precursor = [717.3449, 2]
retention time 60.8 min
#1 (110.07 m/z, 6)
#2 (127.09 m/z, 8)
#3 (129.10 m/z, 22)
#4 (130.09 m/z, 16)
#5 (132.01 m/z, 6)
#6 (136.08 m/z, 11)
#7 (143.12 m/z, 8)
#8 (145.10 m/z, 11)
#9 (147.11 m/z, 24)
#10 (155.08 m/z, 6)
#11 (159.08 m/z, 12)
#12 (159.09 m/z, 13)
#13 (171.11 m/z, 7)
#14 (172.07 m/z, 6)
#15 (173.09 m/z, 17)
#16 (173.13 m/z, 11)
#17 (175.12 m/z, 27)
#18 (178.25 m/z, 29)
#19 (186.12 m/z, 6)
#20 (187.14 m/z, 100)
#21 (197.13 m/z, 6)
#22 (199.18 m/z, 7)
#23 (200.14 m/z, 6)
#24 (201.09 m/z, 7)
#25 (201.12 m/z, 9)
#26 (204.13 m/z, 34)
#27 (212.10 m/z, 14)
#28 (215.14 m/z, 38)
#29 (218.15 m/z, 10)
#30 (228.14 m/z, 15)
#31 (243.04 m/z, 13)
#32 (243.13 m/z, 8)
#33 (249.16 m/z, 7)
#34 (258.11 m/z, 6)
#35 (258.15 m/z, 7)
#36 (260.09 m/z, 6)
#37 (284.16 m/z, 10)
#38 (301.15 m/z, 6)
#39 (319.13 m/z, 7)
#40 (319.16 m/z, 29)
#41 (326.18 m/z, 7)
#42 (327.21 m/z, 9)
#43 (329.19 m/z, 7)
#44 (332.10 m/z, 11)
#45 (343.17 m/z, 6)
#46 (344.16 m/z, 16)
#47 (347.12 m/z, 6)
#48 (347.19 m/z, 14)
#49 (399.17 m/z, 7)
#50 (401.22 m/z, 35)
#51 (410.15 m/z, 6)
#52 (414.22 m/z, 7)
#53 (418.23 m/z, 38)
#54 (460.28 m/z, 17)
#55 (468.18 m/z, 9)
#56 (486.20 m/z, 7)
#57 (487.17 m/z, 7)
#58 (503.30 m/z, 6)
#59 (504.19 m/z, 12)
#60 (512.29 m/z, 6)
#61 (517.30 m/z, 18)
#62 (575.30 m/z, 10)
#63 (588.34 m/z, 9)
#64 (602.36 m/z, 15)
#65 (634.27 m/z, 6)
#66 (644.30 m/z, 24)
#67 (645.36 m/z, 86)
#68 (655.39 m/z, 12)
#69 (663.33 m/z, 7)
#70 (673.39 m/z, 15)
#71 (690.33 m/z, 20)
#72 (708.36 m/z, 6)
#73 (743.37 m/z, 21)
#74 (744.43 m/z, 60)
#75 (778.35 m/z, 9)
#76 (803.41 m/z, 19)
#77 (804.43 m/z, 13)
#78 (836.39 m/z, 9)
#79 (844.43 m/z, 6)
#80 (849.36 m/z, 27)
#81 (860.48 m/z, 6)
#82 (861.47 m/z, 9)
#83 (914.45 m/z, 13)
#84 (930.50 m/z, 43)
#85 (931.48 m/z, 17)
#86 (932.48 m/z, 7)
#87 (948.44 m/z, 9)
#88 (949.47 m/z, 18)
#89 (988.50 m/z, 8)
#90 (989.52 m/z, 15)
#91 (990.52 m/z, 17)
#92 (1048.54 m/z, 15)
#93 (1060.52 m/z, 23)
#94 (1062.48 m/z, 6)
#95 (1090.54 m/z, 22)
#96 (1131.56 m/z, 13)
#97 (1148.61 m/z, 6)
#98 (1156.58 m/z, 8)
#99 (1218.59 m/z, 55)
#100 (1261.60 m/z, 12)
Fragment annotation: y1 at 147.11 | y2 at 204.13 | y3 at 319.16 | y4 at 418.23 | y5 at 517.30 | y6 at 588.34 | y7 at 645.36 | y8 at 744.43 | y9 at 930.50 | y10 at 1090.54 | y12 at 1261.60 | b2 at 173.09 | b4 at 344.16 | b5 at 504.19 | y1-H2O at 129.10 | y1-NH3 at 130.09 | y2-H2O at 186.12 | y3-H2O at 301.15 | b2-H2O at 155.08 | b3-H2O at 212.10 | b5-NH3 at 487.17 | a2 at 145.10 | int. VGA at 228.14 | int. VGAV at 327.21 | int. GNC[Carbamidomethyl] at 332.10 | int. WVGA at 414.22 | Imm-W at 159.09
Leading candidate: ATGNC[Carbamidomethyl]WVGAVVDGK [99%]
Formula: C61H96N18O20S
Calculated monoisotopic mass: 1432.6769 Da
Mass error: -1.2 ppm
Bond coverage: 11 of 13
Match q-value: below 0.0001
Order taken from the database: A1-T2, G3-N4
Probably mixed in: TLSAEQLDDLAEK [z=2] - b2 at 215.14 | y3 at 347.19 | y4 at 460.28 | y5 at 575.30 | y7 at 803.41 | y9 at 1060.52 | y10 at 1131.56 | y11 at 1218.59

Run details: The biological source of the sample is Moorella thermoacetica ATCC 39073. Protein cleavage by trypsin. Mass spectrometer Orbitrap Fusion Lumos, fragmentation HCD.